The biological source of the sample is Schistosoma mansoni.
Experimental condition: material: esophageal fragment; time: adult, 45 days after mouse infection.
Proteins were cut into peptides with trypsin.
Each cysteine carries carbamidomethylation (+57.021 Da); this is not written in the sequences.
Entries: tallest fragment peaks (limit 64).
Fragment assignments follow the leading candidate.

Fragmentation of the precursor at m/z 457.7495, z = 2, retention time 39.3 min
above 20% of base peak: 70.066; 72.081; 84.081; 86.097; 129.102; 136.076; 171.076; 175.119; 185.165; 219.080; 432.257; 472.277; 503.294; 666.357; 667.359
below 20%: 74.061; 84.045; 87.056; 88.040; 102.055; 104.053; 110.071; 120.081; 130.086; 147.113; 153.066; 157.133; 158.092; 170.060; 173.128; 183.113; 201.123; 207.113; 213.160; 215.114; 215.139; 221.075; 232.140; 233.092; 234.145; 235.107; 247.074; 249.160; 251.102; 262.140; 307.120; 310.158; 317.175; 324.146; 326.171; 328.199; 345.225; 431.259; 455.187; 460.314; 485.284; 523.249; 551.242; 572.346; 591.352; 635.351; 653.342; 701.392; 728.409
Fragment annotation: 84.081 = Imm-K-NH3 | 86.097 = Imm-L/I | 104.053 = Imm-M | 110.071 = Imm-H | 129.102 = y1-H2O | 130.086 = y1-NH3 | 147.113 = y1 | 234.145 = y2 | 324.146 = b2 | 455.187 = b3 | 460.314 = y4 | 591.352 = y5 | 728.409 = y6
Shortlist: {"WHMILSK": 0.99}
Modified residues: none
Molecular formula: C43H67N11O9S
Precursor mass error: +0.1 ppm
Cleavages seen: 5 of 6
From protein: Myeloid-derived growth factor (A0A5K4F7H2)
Position in protein: 60-66
Stretches of unproven order: none
Probable co-eluting peptide: DMYASLGR [z=2] - 175.119 = y1 | 232.140 = y2 | 247.074 = b2 | 345.225 = y3 | 432.257 = y4 | 503.294 = y5 | 666.357 = y6